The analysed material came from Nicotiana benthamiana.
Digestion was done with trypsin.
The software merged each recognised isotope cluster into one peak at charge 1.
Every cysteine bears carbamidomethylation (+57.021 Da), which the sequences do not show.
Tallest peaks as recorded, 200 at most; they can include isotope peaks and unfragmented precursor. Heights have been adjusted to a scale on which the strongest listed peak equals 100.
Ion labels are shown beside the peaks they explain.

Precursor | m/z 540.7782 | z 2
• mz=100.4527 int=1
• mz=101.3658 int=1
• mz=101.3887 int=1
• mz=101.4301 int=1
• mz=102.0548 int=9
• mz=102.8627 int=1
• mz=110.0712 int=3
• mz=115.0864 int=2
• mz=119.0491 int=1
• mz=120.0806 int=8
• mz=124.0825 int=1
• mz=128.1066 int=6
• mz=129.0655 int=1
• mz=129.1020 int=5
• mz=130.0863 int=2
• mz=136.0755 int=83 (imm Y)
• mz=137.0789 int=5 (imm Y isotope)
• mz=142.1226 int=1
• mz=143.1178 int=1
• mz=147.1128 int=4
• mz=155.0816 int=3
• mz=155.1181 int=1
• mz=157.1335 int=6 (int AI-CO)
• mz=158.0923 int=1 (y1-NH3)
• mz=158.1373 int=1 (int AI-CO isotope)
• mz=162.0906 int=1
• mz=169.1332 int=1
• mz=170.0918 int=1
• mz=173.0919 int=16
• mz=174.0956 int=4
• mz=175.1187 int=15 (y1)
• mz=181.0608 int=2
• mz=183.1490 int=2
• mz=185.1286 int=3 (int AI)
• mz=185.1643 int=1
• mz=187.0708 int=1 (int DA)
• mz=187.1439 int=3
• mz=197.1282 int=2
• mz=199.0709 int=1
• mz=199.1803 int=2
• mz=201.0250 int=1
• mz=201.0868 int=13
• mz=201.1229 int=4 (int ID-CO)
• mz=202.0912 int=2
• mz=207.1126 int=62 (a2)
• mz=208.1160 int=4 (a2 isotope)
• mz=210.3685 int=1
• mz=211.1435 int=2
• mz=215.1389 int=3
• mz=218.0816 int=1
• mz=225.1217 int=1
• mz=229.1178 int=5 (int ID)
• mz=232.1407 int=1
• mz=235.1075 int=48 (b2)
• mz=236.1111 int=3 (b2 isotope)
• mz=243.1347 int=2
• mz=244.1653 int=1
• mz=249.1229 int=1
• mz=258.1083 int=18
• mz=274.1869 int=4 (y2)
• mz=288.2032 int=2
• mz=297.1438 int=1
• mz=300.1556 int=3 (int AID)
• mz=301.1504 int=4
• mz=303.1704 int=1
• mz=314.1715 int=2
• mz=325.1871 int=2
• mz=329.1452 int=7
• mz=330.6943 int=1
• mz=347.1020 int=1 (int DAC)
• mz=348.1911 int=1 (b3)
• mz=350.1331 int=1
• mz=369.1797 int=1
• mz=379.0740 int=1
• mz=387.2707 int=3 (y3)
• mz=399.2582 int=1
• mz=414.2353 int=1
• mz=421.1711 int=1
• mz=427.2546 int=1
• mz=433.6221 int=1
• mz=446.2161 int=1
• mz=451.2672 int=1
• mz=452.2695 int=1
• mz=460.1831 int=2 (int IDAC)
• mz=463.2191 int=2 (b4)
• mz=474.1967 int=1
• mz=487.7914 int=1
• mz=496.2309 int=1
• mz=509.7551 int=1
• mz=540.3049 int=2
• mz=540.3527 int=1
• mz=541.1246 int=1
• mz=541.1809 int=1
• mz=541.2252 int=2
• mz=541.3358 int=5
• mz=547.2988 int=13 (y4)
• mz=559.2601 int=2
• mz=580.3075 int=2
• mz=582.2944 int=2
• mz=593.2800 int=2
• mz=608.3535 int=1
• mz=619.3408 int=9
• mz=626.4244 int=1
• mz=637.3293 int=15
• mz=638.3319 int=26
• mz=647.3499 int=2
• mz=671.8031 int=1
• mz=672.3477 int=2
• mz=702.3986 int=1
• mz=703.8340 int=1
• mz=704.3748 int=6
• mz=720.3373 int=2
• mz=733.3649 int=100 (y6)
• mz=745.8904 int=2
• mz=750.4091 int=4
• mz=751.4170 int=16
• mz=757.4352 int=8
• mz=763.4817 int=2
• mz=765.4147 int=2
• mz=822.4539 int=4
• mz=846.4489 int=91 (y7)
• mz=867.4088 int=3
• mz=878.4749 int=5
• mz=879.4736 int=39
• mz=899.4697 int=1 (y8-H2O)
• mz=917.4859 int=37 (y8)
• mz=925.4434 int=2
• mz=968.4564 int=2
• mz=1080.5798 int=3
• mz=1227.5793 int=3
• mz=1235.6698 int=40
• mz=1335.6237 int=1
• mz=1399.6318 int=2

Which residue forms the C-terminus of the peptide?
Arginine, R.

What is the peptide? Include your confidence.
  YAIDACIVR 95%

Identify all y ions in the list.
y1, y2, y3, y4, y6, y7 and y8.

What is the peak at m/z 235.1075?
Peak m/z 235.1075 -> b2: the first 2 residues (YA), charge 1+.

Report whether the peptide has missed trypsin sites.
None present.

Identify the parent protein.
Cullin-1 (LOC104210562, A0A1U7UUB1, Nicotiana sylvestris), residues 673 to 681 (shared; other genes: 4).